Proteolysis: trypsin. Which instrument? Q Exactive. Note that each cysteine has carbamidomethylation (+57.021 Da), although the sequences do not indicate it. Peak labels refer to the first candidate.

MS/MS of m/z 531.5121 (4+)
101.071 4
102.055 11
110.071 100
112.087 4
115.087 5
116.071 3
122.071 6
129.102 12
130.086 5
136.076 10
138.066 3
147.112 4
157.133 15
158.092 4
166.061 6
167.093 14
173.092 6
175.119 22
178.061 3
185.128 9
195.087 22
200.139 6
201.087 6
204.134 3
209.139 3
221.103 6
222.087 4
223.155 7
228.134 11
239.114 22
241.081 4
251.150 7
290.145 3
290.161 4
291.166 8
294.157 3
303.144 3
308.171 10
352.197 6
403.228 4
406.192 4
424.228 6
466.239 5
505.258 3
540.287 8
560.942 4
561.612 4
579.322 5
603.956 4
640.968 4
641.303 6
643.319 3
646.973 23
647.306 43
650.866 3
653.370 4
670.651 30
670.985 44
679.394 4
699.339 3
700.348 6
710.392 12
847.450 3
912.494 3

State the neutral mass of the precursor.
2122.019 Da = 4 × (m/z − 1.00728).

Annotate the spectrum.
175.119 [y1] | 290.145 [y2] | 403.228 [y3] | 540.287 [y4] | 653.370 [y5] | 710.392 [y6] | 847.450 [y7] | 424.228 [y7²⁺] | 560.942 [y13³⁺] | 603.956 [y14³⁺] | 646.973 [y15³⁺] | 670.651 [y16³⁺] | 185.128 [b2] | 158.092 [y1-NH3] | 157.133 [a2] | 167.093 [internal-HG-CO] | 173.092 [internal-AE-CO] | 195.087 [internal-HG] | 201.087 [internal-AE] | 223.155 [internal-LH-CO] | 251.150 [internal-LH] | 308.171 [internal-HGL] | 101.071 [imm. Q] | 102.055 [imm. E] | 110.071 [imm. H] | 112.087 [imm. R-NH3] | 136.076 [imm. Y] | 647.306 [y15³⁺ isotope] | 670.985 [y16³⁺ isotope]

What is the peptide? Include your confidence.
  LAEEYRQEQEHGLHIDR - 0.99

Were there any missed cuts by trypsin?
Yes; the enzyme missed 1, after R6.

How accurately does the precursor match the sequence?
That is an error of +0.1 ppm, since the calculated m/z is 531.5121.